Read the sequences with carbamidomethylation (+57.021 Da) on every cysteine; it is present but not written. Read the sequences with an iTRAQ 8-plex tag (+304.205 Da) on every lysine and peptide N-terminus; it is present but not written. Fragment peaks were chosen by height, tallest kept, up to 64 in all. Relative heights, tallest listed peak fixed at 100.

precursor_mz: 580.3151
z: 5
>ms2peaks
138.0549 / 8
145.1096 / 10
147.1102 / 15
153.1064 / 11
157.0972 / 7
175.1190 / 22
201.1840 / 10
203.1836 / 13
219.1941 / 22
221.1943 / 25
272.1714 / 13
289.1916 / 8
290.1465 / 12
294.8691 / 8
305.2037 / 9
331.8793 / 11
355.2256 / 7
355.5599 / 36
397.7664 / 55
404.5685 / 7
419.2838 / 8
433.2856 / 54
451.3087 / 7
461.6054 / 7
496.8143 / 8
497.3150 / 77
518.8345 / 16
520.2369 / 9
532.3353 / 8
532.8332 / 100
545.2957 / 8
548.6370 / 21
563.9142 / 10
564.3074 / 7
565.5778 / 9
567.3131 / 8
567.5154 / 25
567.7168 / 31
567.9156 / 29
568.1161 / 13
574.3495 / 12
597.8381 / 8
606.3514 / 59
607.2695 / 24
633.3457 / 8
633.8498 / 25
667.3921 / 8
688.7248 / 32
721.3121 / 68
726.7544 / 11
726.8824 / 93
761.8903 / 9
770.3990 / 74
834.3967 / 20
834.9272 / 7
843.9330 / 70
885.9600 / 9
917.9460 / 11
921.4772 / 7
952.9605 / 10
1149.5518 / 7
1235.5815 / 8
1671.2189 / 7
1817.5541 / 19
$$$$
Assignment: GKAQAM(ox)FSGEKINSTEDR
How sure: high, 99%
PTMs: oxidation on M6 | Precursor error: -3.1 ppm | Matched intensity: 68% | Cleavages seen: 14 of 17 | Precursor neutral mass: 2896.539 Da
Peaks accounted for: 175.1190 -> y1+ | 290.1465 -> y2+ | 520.2369 -> y4+ | 607.2695 -> y5+ | 721.3121 -> y6+ | 834.3967 -> y7+ | 633.8498 -> y8++ | 726.8824 -> y10++ | 770.3990 -> y11++ | 843.9330 -> y12++ | 952.9605 -> y14++ | 397.7664 -> b2++ | 433.2856 -> b3++ | 497.3150 -> b4++ | 532.8332 -> b5++ | 606.3514 -> b6++ | 688.7248 -> b11+++ | 761.8903 -> y11-NH3++ | 834.9272 -> y12-H2O++ | 597.8381 -> b6-NH3++ | 567.5154 -> precursor-CH4SO^5 | 567.7168 -> precursor-CH4SO^5 M+1 | 567.9156 -> precursor-CH4SO^5 M+2 | 568.1161 -> precursor-CH4SO^5 M+3

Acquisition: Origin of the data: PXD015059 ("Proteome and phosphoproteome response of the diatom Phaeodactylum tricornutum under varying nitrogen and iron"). Sample organism: Phaeodactylum tricornutum. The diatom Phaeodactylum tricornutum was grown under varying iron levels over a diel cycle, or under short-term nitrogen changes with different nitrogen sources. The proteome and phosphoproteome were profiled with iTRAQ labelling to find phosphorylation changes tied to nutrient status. Sample details: material: cells; fraction: fraction 3. These spectra were measured on LTQ Orbitrap Velos.